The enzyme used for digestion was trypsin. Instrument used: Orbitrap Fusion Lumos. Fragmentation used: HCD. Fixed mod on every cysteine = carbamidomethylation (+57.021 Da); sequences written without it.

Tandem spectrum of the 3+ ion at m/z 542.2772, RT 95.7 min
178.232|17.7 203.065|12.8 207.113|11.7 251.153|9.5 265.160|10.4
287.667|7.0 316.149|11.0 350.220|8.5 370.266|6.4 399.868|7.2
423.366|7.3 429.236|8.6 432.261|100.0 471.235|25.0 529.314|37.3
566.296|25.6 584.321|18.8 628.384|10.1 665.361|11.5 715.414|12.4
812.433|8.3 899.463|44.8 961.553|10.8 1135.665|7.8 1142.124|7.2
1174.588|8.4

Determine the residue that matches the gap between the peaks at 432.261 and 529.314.
The spacing of 97.053 matches proline (P), whose residue mass is 97.053.

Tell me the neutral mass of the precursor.
It comes to 1623.810 Da, via (m/z − 1.00728) × 3.

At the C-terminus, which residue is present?
The residue is aspartate (D).

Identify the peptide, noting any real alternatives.
KGVFPVSFVHILS(ph)D (0.99)

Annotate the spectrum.
432.261 b4 | 529.314 b5 | 265.160 b5++ | 628.384 b6 | 715.414 b7 | 961.553 b9 | 203.065 y2-H3PO4 | 316.149 y3-H3PO4 | 429.236 y4-H3PO4 | 566.296 y5-H3PO4 | 665.361 y6-H3PO4 | 812.433 y7-H3PO4 | 899.463 y8-H3PO4 | 251.153 int HI | 350.220 int VHI | 471.235 int SFVH

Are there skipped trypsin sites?
The peptide has 1, after K1.

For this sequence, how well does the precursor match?
By calculation the m/z is 542.2760, which means an error of +2.2 ppm.

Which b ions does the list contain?
b4, b5, b6, b7 and b9.